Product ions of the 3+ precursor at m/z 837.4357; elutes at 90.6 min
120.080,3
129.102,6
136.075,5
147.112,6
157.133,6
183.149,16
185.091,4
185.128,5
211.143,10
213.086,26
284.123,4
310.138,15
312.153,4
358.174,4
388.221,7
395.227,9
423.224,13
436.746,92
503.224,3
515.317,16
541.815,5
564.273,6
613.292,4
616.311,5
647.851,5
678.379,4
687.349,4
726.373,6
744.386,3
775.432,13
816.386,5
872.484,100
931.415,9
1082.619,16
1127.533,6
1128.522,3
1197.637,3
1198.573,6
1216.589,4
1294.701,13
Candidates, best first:
#1 ALGC[+57.0215]TLAEDLTAPDPLPPYPASIK	confident
Modified residues: carbamidomethylation on C4 | Molecular formula: C113H180N26O36S | Intensity explained: 93% | Bonds covered: 14 of 23 | Precursor neutral mass: 2509.285 Da
Explained peaks:
y1 +K: 147.112
y5: 515.317
y6 +Y: 678.379
y7 +P: 775.432
y7^2: 388.221
y8 +P: 872.484
y8^2: 436.746
y10 +PL: 1082.619
y10^2: 541.815
y11 +D: 1197.637
y12 +P: 1294.701
y12^2: 647.851
b2 +AL: 185.128
b5 +GC[+57.0215]T: 503.224
b6 +L: 616.311
b7 +A: 687.349
b8 +E: 816.386
b9 +D: 931.415
b12 +LTA: 1216.589
y1-H2O: 129.102
b11-H2O: 1127.533
b12-H2O: 1198.573
a2: 157.133
int. PL-CO: 183.149
int. PD-CO: 185.091
int. PL: 211.143
int. PD: 213.086
int. APD: 284.123
int. PDP: 310.138
int. PPY: 358.174
int. PDPL: 423.224
int. PPYPAS: 613.292
imm. Y: 136.075

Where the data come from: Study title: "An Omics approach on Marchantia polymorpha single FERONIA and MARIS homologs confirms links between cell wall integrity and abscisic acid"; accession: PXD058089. The sample under study is from Marchantia polymorpha. Conditions of this sample: run type: fraction series; material: thallus with rhizoids; pooled conditions: Tak-1, Tak-2, Mpfer-1, Mpmri-1; extract: strong cation exchange fractionation; fraction: SCX fraction 5. Digestion of the proteins employed trypsin. Spectra were recorded on Q Exactive Plus using HCD fragmentation.